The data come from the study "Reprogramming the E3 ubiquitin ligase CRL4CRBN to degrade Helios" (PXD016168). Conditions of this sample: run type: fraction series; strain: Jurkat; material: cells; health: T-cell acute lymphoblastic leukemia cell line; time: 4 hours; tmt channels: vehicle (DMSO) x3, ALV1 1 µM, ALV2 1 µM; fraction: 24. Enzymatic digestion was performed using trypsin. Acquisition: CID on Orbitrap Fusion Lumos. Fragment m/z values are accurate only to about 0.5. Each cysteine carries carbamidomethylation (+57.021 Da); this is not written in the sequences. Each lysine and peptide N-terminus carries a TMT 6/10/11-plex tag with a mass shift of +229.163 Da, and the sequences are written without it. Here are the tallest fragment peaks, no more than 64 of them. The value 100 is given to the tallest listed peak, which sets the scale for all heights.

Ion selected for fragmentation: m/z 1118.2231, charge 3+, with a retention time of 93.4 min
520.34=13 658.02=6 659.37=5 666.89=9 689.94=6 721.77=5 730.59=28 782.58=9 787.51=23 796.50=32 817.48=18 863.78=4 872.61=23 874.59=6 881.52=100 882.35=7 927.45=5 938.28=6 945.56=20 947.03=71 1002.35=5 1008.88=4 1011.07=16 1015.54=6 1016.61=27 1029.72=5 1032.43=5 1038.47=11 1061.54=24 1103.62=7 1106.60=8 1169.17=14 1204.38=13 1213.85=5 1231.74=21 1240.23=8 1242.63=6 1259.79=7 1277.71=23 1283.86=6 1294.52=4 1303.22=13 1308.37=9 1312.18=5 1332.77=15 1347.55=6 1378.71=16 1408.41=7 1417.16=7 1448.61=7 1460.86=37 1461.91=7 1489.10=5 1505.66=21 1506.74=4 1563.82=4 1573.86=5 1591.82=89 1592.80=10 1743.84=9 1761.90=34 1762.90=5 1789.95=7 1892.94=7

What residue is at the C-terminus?
Lysine (K)

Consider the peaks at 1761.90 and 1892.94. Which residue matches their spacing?
Delta = 131.04; match: methionine (M) (residue mass 131.04).

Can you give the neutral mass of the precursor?
The m/z less the proton mass (1.00728), all multiplied by 3, is 3351.647 Da.

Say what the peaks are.
| m/z | ion |
|---|---|
| 520.34 | y3 +GSK |
| 730.59 | y5 +PL |
| 817.48 | y6 +S |
| 1106.60 | y8 +CE |
| 1277.71 | y10 +GN |
| 1378.71 | y11 +T |
| 689.94 | y11(2+) |
| 1563.82 | y13 +GQ |
| 782.58 | y13(2+) |
| 1761.90 | y15 +PT |
| 881.52 | y15(2+) |
| 1892.94 | y16 +M |
| 947.03 | y16(2+) |
| 1011.07 | y17(2+) +Q |
| 1061.54 | y18(2+) +T |
| 1169.17 | y20(2+) +SQ |
| 1240.23 | y22(2+) +AA |
| 1283.86 | y23(2+) +S |
| 1347.55 | y25(2+) +GA |
| 1448.61 | y27(2+) +TT |
| 1505.66 | y28(2+) +I |
| 659.37 | b4 |
| 787.51 | b6 +GA |
| 874.59 | b7 +S |
| 945.56 | b8 +A |
| 1016.61 | b9 +A |
| 1103.62 | b10 +S |
| 1231.74 | b11 +Q |
| 1332.77 | b12 +T |
| 666.89 | b12(2+) |
| 1460.86 | b13 +Q |
| 1591.82 | b14 +M |
| 796.50 | b14(2+) |
| 1789.95 | b16 +PT |
| 1038.47 | b19(2+) +GQT |
| 1312.18 | b24(2+) |
| 1417.16 | b26(2+) +PL |
| 872.61 | y15-H2O(2+) |
| 1573.86 | b14-H2O |
| 1029.72 | b19-H2O(2+) |
| 1303.22 | b24-H2O(2+) |
| 1408.41 | b26-H2O(2+) |
| 1204.38 | b22(2+) or y21(2+) |
| 1461.91 | b13 iso1 |
| 1592.80 | b14 iso1 |
| 1762.90 | y15 iso1 |

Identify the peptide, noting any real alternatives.
NITTGASAASQTQMPTGQTGNCESPLGSK
Probability correct: 0.99
Could also be: n/a